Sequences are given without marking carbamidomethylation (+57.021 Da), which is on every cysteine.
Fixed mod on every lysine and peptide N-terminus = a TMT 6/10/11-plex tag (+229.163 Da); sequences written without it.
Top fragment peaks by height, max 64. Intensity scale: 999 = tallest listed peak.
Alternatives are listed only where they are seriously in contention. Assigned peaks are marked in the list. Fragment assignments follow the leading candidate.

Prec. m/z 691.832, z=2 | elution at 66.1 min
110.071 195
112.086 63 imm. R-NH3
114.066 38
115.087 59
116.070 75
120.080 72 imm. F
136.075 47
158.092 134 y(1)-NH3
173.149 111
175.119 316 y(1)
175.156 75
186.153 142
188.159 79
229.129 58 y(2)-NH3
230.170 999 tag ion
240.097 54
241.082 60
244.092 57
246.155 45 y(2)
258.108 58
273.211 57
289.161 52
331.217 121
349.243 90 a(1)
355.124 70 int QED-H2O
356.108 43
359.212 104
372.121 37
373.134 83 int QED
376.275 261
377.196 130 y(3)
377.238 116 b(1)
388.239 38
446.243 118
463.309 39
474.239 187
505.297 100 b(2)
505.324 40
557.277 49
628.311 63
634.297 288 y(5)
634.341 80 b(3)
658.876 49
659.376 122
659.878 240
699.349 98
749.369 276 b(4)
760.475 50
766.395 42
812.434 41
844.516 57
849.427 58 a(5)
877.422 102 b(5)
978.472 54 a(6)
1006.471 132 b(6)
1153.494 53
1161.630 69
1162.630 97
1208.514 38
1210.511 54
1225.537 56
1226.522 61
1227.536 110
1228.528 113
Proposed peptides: {"FQEDQEMAR": "very strong"}
PTMs: only the fixed ones | Explained intensity: 47% | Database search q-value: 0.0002 | Protein's organism: Homo sapiens | Order not shown by the fragments: none

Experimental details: The origin of the sample is Homo sapiens. Sample conditions: strain: KKU-055; material: biliary tract cancer cells; extract: whole proteome. Proteins were subjected to digestion with trypsin. Measurements were performed with Q Exactive as the instrument.